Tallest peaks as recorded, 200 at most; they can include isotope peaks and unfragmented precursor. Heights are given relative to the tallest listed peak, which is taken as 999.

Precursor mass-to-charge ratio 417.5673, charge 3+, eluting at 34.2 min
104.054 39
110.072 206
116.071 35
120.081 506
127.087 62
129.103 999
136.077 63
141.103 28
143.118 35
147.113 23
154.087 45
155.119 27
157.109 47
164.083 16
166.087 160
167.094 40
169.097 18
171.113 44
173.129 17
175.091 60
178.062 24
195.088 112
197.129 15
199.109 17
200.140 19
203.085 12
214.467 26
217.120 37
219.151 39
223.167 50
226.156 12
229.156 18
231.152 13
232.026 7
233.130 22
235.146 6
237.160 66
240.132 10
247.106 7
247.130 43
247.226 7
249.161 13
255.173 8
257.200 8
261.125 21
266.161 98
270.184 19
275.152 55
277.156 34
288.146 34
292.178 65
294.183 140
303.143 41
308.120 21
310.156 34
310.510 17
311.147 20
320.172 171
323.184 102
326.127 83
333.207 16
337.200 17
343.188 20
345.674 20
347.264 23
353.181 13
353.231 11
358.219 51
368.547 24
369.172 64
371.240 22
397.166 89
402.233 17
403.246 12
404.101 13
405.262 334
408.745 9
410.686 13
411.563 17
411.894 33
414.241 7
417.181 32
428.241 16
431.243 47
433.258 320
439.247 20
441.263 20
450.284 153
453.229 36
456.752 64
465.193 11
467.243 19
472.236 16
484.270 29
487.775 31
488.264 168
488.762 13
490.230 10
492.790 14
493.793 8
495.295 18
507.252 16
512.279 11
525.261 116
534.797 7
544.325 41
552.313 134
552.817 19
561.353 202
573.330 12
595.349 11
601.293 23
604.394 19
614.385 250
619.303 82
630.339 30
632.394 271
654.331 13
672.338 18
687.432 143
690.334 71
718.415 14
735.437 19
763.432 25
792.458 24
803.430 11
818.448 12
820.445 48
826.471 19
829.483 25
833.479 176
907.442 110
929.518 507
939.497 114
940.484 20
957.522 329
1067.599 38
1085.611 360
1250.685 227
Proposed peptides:
  RYLKAMGHKF - 99%
Chemical formula: C58H91N17O12S; Calculated monoisotopic mass: 1249.6754 Da; Mass error: +3.7 ppm; Cleavages seen: 8 of 9; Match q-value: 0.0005; Protein match: Calcineurin-binding protein cabin-1 (CABIN1, Q9Y6J0); Protein's organism: Homo sapiens; Measured neutral mass: 1249.680 Da
Annotation:
104.05,imm(M)
110.07,imm(H)
120.08,imm(F)
136.08,imm(Y)
166.09,y_1
167.09,int(GH-CO)
175.09,int(AM-CO)
195.09,int(GH)
200.14,int(KA)
203.09,int(AM)
266.16,int(HK)
277.16,y_2-NH3
292.18,a_2
294.18,y_2
303.14,b_2-NH3
310.16,y_5 2+
320.17,b_2
323.18,int(GHK)
345.67,y_6 2+
397.17,int(AMGH)
405.26,a_3
411.56,parent-H2O 3+
411.89,parent-NH3 3+
431.24,y_3
433.26,b_3
488.26,y_4
534.80,b_9-NH3 2+
544.33,b_4-NH3
561.35,b_4
604.39,a_5
614.39,b_5-H2O
619.30,y_5
632.39,b_5
690.33,y_6
735.44,a_6
763.43,b_6
792.46,a_7
803.43,b_7-NH3
818.45,y_7
820.45,b_7
929.52,a_8
939.50,b_8-H2O
940.48,b_8-NH3
957.52,b_8
1067.60,b_9-H2O
1085.61,b_9
1250.69,parent

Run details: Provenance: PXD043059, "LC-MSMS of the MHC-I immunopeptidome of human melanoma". Organism(s): Homo sapiens. Was there a digestion step? No, the peptides were measured without protease treatment. Source instrument: orbitrap.